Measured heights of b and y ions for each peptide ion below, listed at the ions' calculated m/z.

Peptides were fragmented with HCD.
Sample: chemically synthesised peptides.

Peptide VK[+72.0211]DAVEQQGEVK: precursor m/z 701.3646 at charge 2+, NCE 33
147.113(7) y1
246.181(9) y2
300.192(30) b2
375.224(2) y3
415.219(26) b3
432.245(17) y4
486.256(18) b4
514.256(1) b9++
560.304(10) y5
585.324(3) b5
651.830(5) y11++
688.362(14) y6
714.367(1) b6
817.405(41) y7
842.425(1) b7
916.473(27) y8
970.484(2) b8
987.511(32) y9
1027.505(1) b9
1102.537(100) y10
1156.548(1) b10
1302.654(7) y11

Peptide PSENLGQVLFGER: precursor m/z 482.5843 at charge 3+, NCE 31
175.119(29) y1
181.095(2) y3++
185.092(5) b2
254.629(5) y4++
304.162(6) y2
311.171(4) y5++
314.135(7) b3
361.183(36) y3
428.178(29) b4
453.246(2) y8++
508.251(100) y4
541.262(17) b5
566.809(1) y10++
598.283(11) b6
621.336(59) y5
631.330(3) y11++
720.404(33) y6
726.342(30) b7
825.410(10) b8
848.462(4) y7
905.484(2) y8
938.494(2) b9

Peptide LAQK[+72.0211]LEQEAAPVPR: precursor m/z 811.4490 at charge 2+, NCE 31
175.119(33) y1
185.128(20) b2
272.172(73) y2
313.187(38) b3
370.208(16) y7++
434.238(4) y8++
442.248(21) b7++
468.293(98) y4
498.759(2) y9++
513.303(34) b4
539.330(59) y5
555.301(2) y10++
610.367(42) y6
626.387(6) b5
655.359(7) y11++
719.388(5) y12++
724.393(3) b13++
739.410(61) y7
755.430(2) b6
867.468(63) y8
883.488(2) b7
996.511(100) y9
1083.568(1) b9
1109.595(85) y10
1154.605(2) b10
1309.711(33) y11
1437.770(4) y12

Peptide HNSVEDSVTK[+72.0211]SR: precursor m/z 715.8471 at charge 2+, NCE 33
175.119(20) y1
252.109(82) b2
262.151(5) y2
339.141(12) b3
438.210(5) b4
462.267(3) y3
563.315(11) y4
567.252(6) b5
662.383(4) y5
682.279(6) b6
749.415(37) y6
864.442(27) y7
969.427(3) b9
993.485(49) y8
1092.553(27) y9
1179.585(100) y10
1256.575(3) b11
1293.628(76) y11

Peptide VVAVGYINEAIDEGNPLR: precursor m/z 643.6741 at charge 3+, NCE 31
175.119(39) y1
193.132(3) y3++
199.144(36) b2
270.181(21) b3
288.203(12) y2
369.250(16) b4
385.256(38) y3
400.698(3) y7++
426.271(1) b5
457.241(9) y8++
499.299(8) y4
556.320(41) y5
589.334(15) b6
614.302(7) y11++
685.363(59) y6
702.419(10) b7
800.390(100) y7
816.461(3) b8
865.939(5) y16++
913.474(32) y8
915.473(2) y17++
945.504(11) b9
984.511(15) y9
1016.541(6) b10
1113.553(2) y10
1129.625(1) b11
1227.596(7) y11
1340.680(1) y12

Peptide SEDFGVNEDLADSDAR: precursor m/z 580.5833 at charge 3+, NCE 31
175.119(37) y1
181.095(5) y3++
217.082(38) b2
246.156(84) y2
282.125(5) y5++
317.643(3) y6++
332.109(33) b3
361.183(14) y3
374.185(5) y7++
448.215(43) y4
479.177(4) b4
536.199(24) b5
553.241(1) y10++
563.242(81) y5
634.279(100) y6
635.267(45) b6
747.363(34) y7
749.310(5) b7
862.390(19) y8
878.353(5) b8
991.433(4) y9
993.380(9) b9
1105.476(4) y10
1106.464(3) b10
1204.544(1) y11

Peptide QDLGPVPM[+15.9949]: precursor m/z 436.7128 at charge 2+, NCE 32
166.053(21) y1
244.093(7) b2
263.106(100) y2
357.177(6) b3
362.174(2) y3
414.198(2) b4
459.227(1) y4
511.251(2) b5
516.249(1) y5
610.320(13) b6
629.333(1) y6
707.372(1) b7
744.360(1) y7

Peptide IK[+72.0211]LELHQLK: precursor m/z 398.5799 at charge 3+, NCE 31
147.113(100) y1
260.197(15) y2
263.161(30) y4++
314.207(31) b2
319.703(5) y5++
388.255(20) y3
403.742(4) b6++
427.292(8) b3
440.766(45) y7++
467.771(6) b7++
525.314(44) y4
540.824(75) y8++
556.334(41) b4
638.398(50) y5
767.441(49) y6
806.477(6) b6
880.525(11) y7
934.536(11) b7

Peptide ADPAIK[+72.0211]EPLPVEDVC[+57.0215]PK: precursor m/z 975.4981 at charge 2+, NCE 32
147.113(27) y1
244.166(23) y2
284.124(52) b3
355.161(100) b4
404.196(1) y3
468.245(87) b5
504.274(16) b9++
602.335(9) b11++
668.361(62) b6
724.369(14) b13++
747.334(3) y6
797.404(45) b7
939.979(36) y16++